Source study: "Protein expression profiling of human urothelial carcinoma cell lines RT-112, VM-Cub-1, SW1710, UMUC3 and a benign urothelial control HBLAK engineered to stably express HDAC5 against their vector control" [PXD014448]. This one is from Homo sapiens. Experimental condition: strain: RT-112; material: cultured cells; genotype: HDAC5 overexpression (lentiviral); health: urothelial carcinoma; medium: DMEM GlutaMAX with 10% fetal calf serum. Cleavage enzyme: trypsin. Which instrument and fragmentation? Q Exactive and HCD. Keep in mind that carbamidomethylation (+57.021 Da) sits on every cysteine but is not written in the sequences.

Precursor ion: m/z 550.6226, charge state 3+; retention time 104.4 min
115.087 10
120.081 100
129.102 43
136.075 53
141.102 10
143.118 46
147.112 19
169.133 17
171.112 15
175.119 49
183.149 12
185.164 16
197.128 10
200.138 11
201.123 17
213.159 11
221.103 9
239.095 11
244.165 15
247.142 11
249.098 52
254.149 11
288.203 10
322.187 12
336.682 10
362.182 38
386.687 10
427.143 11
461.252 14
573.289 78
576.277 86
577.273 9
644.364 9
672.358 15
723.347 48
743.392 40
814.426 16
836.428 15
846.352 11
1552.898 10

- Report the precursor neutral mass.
  1648.846 Da, where the mass equals 3 times (m/z − 1.00728).

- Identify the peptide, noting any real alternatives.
  (pyro)-QHLVDFLAAVGGHFR
Match confidence: 99%
Alternative assignments: -

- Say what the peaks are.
  - immonium F, 120.081
- int(AV-CO), 143.118
- int(AV), 171.112
- y1, 175.119
- int(LV-CO), 185.164
- int(LV), 213.159
- a2, 221.103
- b2, 249.098
- y2, 322.187
- y6²⁺, 336.682
- b3, 362.182
- b4, 461.252
- y5, 573.289
- b5, 576.277
- y6, 672.358
- b6, 723.347
- y7, 743.392
- y8, 814.426
- b7, 836.428

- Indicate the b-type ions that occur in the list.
  b2, b3, b4, b5, b6 and b7.

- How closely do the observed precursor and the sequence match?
  With a calculated m/z of 550.6231, the error comes to -0.9 ppm.

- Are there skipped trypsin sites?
  No, none.

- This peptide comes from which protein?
  Tyrosine--tRNA ligase, mitochondrial (YARS2, Q9Y2Z4), residues 180 to 194.